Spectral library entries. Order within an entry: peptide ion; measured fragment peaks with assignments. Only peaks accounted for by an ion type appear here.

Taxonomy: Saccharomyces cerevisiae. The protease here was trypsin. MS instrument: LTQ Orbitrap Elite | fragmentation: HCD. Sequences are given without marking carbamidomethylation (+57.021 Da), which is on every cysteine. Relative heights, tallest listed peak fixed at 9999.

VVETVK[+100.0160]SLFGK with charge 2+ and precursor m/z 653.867
129.103: 2098 y1-H2O, 171.149: 6615 a2, 173.128: 1817 internal TV-CO, 199.145: 3148 b2, 201.124: 1503 internal TV
204.134: 1914 y2, 328.189: 1861 b3, 351.199: 1123 y3, 551.322: 2411 y5, 554.806: 1315 y9++
644.855: 1906 p-H2O++, 779.437: 2441 y6, 979.558: 3823 y8, 1108.587: 9999 y9
ID confidence: 99%